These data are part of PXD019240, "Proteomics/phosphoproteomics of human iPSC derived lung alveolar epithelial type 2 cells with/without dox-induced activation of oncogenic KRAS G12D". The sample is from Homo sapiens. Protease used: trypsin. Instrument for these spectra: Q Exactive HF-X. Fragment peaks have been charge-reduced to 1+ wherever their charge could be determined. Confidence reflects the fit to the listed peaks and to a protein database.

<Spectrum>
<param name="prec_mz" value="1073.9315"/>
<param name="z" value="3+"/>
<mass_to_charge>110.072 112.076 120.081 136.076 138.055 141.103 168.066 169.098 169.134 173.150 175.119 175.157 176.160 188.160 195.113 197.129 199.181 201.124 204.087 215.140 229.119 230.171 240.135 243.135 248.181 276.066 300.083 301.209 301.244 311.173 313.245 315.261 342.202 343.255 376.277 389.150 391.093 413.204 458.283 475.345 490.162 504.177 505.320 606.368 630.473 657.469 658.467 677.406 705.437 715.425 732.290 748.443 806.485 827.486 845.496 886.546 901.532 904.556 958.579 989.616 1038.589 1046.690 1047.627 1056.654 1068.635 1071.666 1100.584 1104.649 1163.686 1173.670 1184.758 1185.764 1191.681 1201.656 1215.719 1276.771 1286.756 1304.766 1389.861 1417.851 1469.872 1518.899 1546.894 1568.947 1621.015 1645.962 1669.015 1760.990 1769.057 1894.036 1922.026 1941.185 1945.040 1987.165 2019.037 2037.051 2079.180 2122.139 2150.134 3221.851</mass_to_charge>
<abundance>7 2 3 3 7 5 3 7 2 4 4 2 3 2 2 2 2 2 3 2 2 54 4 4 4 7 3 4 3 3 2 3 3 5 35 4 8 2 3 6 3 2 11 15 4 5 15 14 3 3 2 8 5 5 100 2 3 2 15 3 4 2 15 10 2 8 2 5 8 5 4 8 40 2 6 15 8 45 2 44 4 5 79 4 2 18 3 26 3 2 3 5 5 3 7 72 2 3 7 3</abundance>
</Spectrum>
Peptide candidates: {"(tmt)-AK(tmt)PYEGSILEVDC(cam)DILIPAATEK(tmt)": "firm"}
Modifications: a TMT 6/10/11-plex tag on the N-terminus, a TMT 6/10/11-plex tag on K2, carbamidomethylation on C13 and a TMT 6/10/11-plex tag on K23
Calculated monoisotopic mass: 3218.7717 Da
Mass error: +0.3 ppm
Share of listed intensity explained: 71%
Cleavages seen: 19 of 22
From protein: Glutamate dehydrogenase 2, mitochondrial (GLUD2, P49448)
Observed mass: 3218.773 Da
Order not fixed by the main ion series: P3-E5, C13-D14
Peak annotations: 136.076 immonium Y; 141.103 int(PA-CO); 169.098 int(PA); 201.124 int(SI); 215.140 int(LE-CO); 229.119 int(EV); 230.171 intact tag; 240.135 int(PAA); 243.135 int(LE); 276.066 int(DC(cam)); 301.209 b1+; 342.202 int(LEV); 376.277 y1+; 389.150 int(C(cam)DI); 391.093 int(DC(cam)D); 490.162 int(VDC(cam)D); 504.177 int(EVDC(cam)); 505.320 y2+; 606.368 y3+; 630.473 a2+; 658.467 b2+; 677.406 y4+; 748.443 y5+; 827.486 y6-H2O+; 845.496 y6+; 958.579 y7+; 1047.627 b5+; 1071.666 y8+; 1104.649 b6+; 1163.686 a7+; 1173.670 b7-H2O+; 1184.758 y9+; 1191.681 b7+; 1276.771 a8+; 1286.756 b8-H2O+; 1304.766 b8+; 1389.861 a9+; 1417.851 b9+; 1518.899 a10+; 1546.894 b10+; 1645.962 b11+; 1760.990 b12+; 2019.037 b14-NH3+